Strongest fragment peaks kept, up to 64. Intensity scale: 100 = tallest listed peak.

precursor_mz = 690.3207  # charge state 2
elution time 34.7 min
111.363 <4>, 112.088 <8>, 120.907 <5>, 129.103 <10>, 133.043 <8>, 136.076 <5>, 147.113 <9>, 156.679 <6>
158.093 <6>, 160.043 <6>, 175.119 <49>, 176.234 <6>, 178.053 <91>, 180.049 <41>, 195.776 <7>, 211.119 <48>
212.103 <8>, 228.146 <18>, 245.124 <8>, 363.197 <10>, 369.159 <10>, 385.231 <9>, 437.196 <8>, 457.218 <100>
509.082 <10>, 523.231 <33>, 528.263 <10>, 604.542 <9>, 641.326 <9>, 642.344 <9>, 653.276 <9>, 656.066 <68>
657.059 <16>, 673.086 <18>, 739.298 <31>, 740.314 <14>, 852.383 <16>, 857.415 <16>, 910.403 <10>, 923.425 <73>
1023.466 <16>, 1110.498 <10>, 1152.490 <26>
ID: ARNDALSEC(cam)TSR (very high, 99%)
Error: +0.7 ppm; Bonds covered: 7 of 11; Protein: Zinc finger protein 292 (ZNF292, O60281); Residues: 2370-2381; Species: Homo sapiens; Order not shown by the fragments: A1-R2, N3-D4, S7-E8, T10-S11
Matched peaks:
R-NH3 immonium	112.09
C(cam) immonium	133.04
y1-NH3	158.09
y1	175.12
b2-NH3	211.12
b2	228.15
y2-NH3	245.12
y3	363.20
b4	457.22
y4	523.23
b5	528.26
b6	641.33
y6	739.30
y7	852.38
b8	857.42
y8	923.43
y10	1152.49

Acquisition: The sample under study is from Homo sapiens. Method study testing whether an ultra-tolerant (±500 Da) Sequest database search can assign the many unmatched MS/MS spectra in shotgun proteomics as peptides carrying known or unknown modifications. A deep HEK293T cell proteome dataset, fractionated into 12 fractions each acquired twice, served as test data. Sample conditions: strain: HEK293T; material: cells; method: Q Exactive, data-dependent MS/MS. Digested with trypsin. Fragmentation = HCD.